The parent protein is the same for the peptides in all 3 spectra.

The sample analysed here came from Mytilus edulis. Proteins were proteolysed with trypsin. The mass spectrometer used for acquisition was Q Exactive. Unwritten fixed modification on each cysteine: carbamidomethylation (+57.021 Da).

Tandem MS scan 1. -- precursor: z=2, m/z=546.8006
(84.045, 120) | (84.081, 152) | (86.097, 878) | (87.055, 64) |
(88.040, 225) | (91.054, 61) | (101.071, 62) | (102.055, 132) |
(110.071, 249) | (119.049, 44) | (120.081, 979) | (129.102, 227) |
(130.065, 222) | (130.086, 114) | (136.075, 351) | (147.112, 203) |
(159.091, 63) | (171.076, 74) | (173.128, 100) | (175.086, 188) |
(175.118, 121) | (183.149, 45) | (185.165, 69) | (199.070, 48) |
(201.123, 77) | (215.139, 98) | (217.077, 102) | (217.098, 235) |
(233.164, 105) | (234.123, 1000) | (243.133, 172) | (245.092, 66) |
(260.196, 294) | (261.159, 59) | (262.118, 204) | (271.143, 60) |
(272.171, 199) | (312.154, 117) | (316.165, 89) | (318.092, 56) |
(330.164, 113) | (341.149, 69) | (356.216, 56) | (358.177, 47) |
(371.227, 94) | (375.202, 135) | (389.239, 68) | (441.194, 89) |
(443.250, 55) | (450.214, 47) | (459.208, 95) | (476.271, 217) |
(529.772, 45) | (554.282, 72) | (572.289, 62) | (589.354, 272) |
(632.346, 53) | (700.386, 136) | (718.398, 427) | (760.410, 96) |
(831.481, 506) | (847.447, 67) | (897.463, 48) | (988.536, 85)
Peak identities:
  147.112 y1
  260.196 y2
  389.239 y3
  476.271 y4
  589.354 y5
  718.398 y6
  831.481 y7
  262.118 b2
  375.202 b3
  129.102 y1-H2O
  130.086 y1-NH3
  371.227 y3-H2O
  700.386 y6-H2O
  245.092 b2-NH3
  358.177 b3-NH3
  87.055 a1
  234.123 a2
  173.128 int LS-CO
  201.123 int LS
  215.139 int LE-CO
  233.164 int FL-CO
  243.133 int LE
  261.159 int FL
  312.154 int ELS-H2O
  330.164 int ELS
  356.216 int LEL
  443.250 int LELS
  459.208 int ELSE
  84.045 E-H2O immonium
  84.081 K-NH3 immonium
  86.097 L/I immonium
  102.055 E immonium
  120.081 F immonium
Suggested sequence: NFLELSELK
Chance of being right: 99%

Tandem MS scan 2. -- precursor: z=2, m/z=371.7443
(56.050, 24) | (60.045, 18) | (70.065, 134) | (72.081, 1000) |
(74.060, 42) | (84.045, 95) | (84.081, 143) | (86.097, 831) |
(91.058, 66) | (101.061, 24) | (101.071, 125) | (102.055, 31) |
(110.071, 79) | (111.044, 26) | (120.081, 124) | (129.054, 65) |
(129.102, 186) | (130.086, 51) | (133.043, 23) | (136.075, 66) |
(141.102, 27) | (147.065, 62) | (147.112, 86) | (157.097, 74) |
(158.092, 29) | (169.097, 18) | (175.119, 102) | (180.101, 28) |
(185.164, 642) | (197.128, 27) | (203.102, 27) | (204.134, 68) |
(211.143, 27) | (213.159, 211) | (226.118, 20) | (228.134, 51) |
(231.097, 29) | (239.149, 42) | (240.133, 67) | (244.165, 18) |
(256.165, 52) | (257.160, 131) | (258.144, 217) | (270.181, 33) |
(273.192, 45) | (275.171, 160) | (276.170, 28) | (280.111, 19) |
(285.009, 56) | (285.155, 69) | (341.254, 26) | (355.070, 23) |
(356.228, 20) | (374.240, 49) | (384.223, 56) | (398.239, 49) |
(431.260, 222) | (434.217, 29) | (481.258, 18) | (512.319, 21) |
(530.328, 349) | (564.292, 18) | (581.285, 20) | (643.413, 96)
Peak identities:
  147.112 y1
  275.171 y2
  374.240 y3
  431.260 y4
  530.328 y5
  643.413 y6
  213.159 b2
  129.102 y1-H2O
  130.086 y1-NH3
  257.160 y2-H2O
  258.144 y2-NH3
  356.228 y3-H2O
  185.164 a2
  157.097 int VG
  228.134 int VQ
  256.165 int VGV
  270.181 int LVG
  285.155 int GVQ
  384.223 int VGVQ
  72.081 V immonium
  84.045 Q-NH3 immonium
  84.081 K-NH3 immonium
  86.097 L/I immonium
  101.071 Q immonium
Suggested sequence: VLVGVQK
Chance of being right: 99%

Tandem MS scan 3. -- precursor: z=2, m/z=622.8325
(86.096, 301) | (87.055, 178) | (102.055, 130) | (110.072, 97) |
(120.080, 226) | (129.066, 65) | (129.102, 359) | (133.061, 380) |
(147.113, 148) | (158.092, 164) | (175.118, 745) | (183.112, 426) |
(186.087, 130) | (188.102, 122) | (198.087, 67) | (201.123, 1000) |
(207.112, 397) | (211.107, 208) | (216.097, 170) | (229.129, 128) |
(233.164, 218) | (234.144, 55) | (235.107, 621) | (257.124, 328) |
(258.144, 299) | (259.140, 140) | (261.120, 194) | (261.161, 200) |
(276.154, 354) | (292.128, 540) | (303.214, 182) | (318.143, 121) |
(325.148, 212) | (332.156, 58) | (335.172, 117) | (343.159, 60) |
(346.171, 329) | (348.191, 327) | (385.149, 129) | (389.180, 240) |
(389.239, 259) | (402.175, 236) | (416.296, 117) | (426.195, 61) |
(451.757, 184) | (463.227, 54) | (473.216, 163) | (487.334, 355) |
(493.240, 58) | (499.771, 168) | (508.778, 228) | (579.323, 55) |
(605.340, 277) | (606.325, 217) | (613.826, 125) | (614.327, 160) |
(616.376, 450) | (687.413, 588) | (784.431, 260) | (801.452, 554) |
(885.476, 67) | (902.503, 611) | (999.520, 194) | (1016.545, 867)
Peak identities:
  175.118 y1
  303.214 y2
  416.296 y3
  487.334 y4
  616.376 y5
  687.413 y6
  801.452 y7
  902.503 y8
  451.757 y8++
  1016.545 y9
  508.778 y9++
  343.159 b3
  158.092 y1-NH3
  784.431 y7-NH3
  885.476 y8-NH3
  999.520 y9-NH3
  499.771 y9-H2O++
  211.107 b2-H2O
  325.148 b3-H2O
  426.195 b4-H2O
  102.055 a1
  201.123 a2
  613.826 prec-H2O++
  186.087 int NA
  188.102 int NT-CO
  198.087 int NT-H2O
  216.097 int NT
  86.096 L/I immonium
  87.055 N immonium
  614.327 prec-H2O++ iso1
Suggested sequence: EVNTNAEALKR
Chance of being right: 99%

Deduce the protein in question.
V-type proton ATPase subunit a (MEDL_43983, A0A8S3TBN6).

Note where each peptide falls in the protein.
EVNTNAEALKR (111-121), NFLELSELK (122-130), VLVGVQK (283-289).

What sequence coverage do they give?
The sequence coverage is 27 of 715 residues, equal to 4%.